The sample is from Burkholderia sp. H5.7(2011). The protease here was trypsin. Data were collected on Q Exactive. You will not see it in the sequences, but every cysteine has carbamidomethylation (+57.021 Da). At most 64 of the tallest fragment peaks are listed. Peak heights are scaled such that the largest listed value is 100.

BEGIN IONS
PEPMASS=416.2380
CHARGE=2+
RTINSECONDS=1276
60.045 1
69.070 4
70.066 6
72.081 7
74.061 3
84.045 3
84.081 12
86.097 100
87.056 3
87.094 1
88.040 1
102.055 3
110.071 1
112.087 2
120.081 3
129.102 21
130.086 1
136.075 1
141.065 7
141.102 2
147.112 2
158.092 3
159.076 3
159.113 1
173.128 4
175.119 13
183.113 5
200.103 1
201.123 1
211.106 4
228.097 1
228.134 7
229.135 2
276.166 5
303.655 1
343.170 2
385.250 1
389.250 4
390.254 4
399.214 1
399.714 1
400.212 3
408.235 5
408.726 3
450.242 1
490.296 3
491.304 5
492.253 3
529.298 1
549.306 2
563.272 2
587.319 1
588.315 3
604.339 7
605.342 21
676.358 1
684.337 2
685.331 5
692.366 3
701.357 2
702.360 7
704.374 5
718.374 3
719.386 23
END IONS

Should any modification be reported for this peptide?
No modification to report.

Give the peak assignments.
y1 175.12 | y2 276.17 | y3 389.25 | y4 490.30 | y5 604.34 | b2 228.13 | y1-NH3 158.09 | y5-NH3 587.32 | y6-NH3 701.36 | b2-NH3 211.11 | immonium T 74.06 | immonium L/I 86.10 | immonium N 87.06 | immonium R-NH3 112.09 | b2 iso1 229.14

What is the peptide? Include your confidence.
INNTLTR
Chance of being right: 0.99

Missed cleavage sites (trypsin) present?
Zero missed sites.

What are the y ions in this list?
y1, y2, y3, y4 and y5.

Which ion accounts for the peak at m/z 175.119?
The peak at m/z 175.119 comes from y1, that is, the last residue (R), charge 1+.